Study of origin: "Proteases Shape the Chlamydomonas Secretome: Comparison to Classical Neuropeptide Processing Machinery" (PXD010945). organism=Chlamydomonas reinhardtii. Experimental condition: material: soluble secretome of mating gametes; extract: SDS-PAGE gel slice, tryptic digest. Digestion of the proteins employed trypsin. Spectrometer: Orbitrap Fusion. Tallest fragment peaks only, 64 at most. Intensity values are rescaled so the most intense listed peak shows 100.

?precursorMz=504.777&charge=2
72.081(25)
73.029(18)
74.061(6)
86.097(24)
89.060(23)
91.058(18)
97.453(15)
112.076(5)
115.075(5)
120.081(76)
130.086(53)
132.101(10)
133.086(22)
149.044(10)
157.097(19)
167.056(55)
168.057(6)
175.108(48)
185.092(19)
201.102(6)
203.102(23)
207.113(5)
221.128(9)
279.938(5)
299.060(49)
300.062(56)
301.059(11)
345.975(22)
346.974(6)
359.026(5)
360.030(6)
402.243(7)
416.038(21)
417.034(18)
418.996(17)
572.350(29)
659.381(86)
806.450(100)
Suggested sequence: TTFSGLNIR (very strong)
Modifications: none; Chemical formula: C44H73N13O14; Theoretical neutral mass: 1007.5400 Da; Share of listed intensity explained: 45%; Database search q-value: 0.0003; Measured neutral mass: 1007.539 Da; Order taken from the database: G5-L6, N7-R9
Labelled peaks:
74.061 → a1
86.097 → Imm-L/I
120.081 → Imm-F
175.108 → a2
185.092 → b2-H2O
203.102 → b2
402.243 → y3
572.350 → y5
659.381 → y6
806.450 → y7